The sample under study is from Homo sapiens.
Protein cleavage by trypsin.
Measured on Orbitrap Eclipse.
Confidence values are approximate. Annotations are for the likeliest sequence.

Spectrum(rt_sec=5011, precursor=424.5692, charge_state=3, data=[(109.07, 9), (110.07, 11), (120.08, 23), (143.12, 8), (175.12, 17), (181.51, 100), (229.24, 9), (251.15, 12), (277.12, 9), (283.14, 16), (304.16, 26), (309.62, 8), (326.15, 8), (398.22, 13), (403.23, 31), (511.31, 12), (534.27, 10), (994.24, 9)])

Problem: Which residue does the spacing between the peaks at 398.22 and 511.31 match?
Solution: Subtraction gives 113.09, which matches the residue mass of leucine or isoleucine (L/I) (113.08).

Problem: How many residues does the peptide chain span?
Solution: 10 amino acid residues.

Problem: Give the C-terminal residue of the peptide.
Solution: R, that is, arginine.

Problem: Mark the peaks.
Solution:
* 175.12 = y(1)
* 304.16 = y(2)
* 403.23 = y(3)
* 534.27 = y(4)
* 398.22 = b(3)
* 511.31 = b(4)
* 251.15 = internal LH
* 110.07 = H immonium
* 120.08 = F immonium

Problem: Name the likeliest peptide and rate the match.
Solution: FLHLINMVER
ID confidence: confident

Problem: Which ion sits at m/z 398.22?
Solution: The ion at m/z 398.22 is b(3), corresponding to the first 3 residues (FLH), charge 1+.

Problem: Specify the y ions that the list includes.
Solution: y1, y2, y3 and y4.

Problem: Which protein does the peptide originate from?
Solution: Ubiquitin carboxyl-terminal hydrolase 5 (USP5, P45974), residues 440 to 449.

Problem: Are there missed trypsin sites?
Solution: None were missed.